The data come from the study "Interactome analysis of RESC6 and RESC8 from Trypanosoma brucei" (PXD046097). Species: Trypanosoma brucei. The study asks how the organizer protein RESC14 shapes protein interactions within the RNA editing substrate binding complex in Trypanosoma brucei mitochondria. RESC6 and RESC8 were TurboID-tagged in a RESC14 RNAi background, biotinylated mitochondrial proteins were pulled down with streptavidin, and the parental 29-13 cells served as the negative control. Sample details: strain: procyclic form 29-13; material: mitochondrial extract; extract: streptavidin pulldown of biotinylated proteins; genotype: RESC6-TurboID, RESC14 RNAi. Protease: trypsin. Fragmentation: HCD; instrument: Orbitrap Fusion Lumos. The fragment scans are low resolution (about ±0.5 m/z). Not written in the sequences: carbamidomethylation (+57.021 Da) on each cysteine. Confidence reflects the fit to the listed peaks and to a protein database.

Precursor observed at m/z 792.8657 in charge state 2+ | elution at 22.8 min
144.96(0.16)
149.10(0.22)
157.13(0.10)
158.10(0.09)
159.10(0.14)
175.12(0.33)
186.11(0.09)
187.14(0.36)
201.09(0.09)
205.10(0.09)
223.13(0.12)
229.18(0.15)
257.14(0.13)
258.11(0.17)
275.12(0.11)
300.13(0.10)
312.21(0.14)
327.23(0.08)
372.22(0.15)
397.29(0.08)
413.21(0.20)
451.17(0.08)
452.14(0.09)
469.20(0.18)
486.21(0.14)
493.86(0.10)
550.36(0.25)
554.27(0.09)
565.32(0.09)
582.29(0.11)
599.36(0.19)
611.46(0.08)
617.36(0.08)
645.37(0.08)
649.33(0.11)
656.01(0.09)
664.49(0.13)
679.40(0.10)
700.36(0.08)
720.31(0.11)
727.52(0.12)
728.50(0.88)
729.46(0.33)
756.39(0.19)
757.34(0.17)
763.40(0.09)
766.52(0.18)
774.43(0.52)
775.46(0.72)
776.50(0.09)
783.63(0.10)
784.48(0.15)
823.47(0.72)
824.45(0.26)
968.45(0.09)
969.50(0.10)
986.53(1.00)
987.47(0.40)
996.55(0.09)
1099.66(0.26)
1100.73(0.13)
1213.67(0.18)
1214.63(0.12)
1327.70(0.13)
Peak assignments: y1 175.12; y2 312.21; y3 413.21; y4 550.36; y5 679.40; y6 766.52; y7 823.47; y8 986.53; y8++ 493.86; y9 1099.66; y10 1213.67; y11 1327.70; y11++ 664.49; b2 187.14; b3 258.11; b4 372.22; b5 486.21; b6 599.36; y1-H2O 157.13; y8-NH3 969.50; b5-NH3 469.20; b6-NH3 582.29; a2 159.10; y7 isotope 824.45; y8 isotope 987.47; y9 isotope 1100.73; y10 isotope 1214.63
First choice: DAANNLYGSEHTHR
Confidence in the match: 99%
PTMs: none
Elemental formula: C65H97N23O24
Calculated monoisotopic mass: 1583.7077 Da
Error: +5.8 ppm
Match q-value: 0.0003
Species: Trypanosoma brucei
Precursor neutral mass: 1583.717 Da
Order not shown by the fragments: D1-A2